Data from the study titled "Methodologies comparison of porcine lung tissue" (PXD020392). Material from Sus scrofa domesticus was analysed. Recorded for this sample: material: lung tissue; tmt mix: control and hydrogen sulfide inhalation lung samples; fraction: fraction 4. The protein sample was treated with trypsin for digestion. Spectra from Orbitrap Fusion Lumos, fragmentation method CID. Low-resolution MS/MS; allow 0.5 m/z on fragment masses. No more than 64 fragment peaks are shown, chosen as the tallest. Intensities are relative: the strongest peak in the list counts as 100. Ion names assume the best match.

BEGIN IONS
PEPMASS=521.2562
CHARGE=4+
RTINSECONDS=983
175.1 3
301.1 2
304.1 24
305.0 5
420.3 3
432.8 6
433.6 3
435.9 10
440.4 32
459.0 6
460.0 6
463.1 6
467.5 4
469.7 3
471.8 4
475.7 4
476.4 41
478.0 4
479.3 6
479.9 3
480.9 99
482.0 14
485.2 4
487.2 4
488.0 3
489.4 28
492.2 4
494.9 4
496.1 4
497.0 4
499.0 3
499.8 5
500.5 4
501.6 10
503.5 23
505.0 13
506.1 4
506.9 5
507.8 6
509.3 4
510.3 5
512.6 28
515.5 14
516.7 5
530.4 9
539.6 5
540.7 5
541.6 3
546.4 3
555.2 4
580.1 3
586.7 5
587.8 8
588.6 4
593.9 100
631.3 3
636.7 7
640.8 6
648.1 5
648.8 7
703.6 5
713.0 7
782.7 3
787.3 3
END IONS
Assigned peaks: 175.1 (y1), 304.1 (y2), 501.6 (y8(2+)), 530.4 (b4), 593.9 (b14(3+)), 787.3 (b6)
Candidate peptides:
- [TMT6plex]-GTAAQEHRPEEEVDER	99%
Formula: C82[13C]4H137N26[15N]O33 | Precursor error: -0.9 ppm | Explained intensity: 22% | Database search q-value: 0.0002 | Protein match: Leukocyte receptor cluster member 1 (LENG1, A0A8D1LJ81) | Location: 223-238 | Taxon: Sus scrofa | Order taken from the database: G1-A4, Q5-E6, H7-R8, P9-D14